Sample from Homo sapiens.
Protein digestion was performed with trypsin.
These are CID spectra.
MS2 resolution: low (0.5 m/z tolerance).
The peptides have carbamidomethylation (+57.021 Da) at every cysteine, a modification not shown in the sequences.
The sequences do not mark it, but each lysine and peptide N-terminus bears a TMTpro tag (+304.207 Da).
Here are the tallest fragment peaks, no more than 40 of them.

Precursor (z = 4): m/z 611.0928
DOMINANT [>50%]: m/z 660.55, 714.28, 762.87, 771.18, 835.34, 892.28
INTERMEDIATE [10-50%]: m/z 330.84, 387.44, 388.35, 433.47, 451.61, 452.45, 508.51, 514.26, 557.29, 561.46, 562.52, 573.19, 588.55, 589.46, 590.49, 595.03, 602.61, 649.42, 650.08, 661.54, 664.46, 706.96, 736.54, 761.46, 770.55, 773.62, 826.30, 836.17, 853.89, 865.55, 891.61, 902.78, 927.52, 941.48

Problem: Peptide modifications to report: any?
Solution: No, none to report.

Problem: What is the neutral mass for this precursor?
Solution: The expression (m/z − 1.00728) × 4 evaluates to 2440.342 Da.

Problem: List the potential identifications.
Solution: QQVLELEKEFHYNR [near certain, 99%]

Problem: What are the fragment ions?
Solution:
- 433.47: b1
- 514.26: y9³⁺
- 557.29: y10³⁺
- 561.46: b2
- 573.19: b7²⁺
- 589.46: y4
- 590.49: y4 isotope
- 595.03: y11³⁺
- 649.42: y7²⁺
- 660.55: b3
- 661.54: b3 isotope
- 714.28: y8²⁺
- 736.54: y5
- 770.55: y9²⁺
- 773.62: b4
- 835.34: y10²⁺
- 853.89: b9²⁺
- 865.55: y6
- 891.61: y11²⁺
- 902.78: b5
- 927.52: b10²⁺
- 941.48: y12²⁺

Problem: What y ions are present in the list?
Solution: y4, y5, y6, y7, y8, y9, y10, y11 and y12.